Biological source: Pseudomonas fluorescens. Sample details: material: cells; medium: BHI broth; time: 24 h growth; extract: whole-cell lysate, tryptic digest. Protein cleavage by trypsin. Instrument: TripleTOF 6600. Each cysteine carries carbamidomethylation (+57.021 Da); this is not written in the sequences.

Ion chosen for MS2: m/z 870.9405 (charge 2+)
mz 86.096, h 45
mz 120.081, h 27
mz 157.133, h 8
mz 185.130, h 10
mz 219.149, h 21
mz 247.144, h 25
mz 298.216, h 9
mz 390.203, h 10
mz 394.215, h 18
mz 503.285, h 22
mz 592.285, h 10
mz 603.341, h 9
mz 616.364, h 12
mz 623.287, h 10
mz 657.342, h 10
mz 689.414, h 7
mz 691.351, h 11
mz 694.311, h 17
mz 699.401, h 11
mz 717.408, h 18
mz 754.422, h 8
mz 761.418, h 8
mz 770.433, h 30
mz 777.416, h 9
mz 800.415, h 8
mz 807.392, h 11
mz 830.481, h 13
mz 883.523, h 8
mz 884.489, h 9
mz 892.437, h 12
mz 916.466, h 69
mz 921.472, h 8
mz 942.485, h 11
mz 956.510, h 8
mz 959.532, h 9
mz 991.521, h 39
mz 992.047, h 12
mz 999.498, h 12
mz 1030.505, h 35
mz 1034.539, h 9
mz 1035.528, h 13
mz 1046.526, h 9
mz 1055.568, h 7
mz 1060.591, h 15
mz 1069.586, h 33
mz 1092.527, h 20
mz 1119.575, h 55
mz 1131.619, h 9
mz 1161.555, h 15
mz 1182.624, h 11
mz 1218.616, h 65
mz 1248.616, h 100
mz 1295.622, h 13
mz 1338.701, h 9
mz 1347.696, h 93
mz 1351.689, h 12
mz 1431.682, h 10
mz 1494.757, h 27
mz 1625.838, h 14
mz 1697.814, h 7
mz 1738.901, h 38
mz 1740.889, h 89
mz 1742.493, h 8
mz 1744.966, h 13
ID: VFFVECEITLLNEK
P(correct): 0.90
Mods: only the fixed ones; Elemental formula: C80H125N17O24S; Calculated monoisotopic mass: 1739.8804 Da; Error: -8.0 ppm; Cleavages seen: 9 of 13; Organism: Pseudomonas fluorescens; Measured neutral mass: 1739.866 Da
Peaks accounted for:
y10 1248.62
y11 1347.70
parent 1740.89
y9 1119.58
Imm-L/I 86.10
Imm-F 120.08
y12 1494.76
b2 247.14
y4 503.29
a2 219.15
b3 394.22
y6 717.41
b11 1351.69
y5 616.36
y6-H2O 699.40
y3 390.20
y8 959.53